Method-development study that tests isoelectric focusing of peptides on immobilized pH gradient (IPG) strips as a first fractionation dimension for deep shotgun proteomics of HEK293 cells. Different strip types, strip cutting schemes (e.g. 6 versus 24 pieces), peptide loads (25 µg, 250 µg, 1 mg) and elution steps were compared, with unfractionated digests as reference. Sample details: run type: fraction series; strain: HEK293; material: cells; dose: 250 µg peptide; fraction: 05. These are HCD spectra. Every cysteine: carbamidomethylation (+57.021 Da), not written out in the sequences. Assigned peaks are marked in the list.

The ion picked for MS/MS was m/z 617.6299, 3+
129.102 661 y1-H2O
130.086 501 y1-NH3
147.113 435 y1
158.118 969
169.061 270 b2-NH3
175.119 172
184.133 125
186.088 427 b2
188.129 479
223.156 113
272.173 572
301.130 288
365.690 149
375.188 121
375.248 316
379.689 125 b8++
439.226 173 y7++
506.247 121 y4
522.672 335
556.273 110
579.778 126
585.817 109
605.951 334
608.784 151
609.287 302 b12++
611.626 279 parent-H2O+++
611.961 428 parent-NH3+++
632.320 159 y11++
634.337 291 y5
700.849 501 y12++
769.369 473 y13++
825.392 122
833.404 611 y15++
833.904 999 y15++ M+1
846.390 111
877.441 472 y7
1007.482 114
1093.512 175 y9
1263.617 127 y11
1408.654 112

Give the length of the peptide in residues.
17 residues long.

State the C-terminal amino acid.
Lysine, K.

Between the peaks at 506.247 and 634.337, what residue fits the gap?
Taking the difference yields 128.090, in agreement with lysine (K), residue mass 128.095.

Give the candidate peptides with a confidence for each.
#1 GQGAHHGLSEGWKETEK - 99%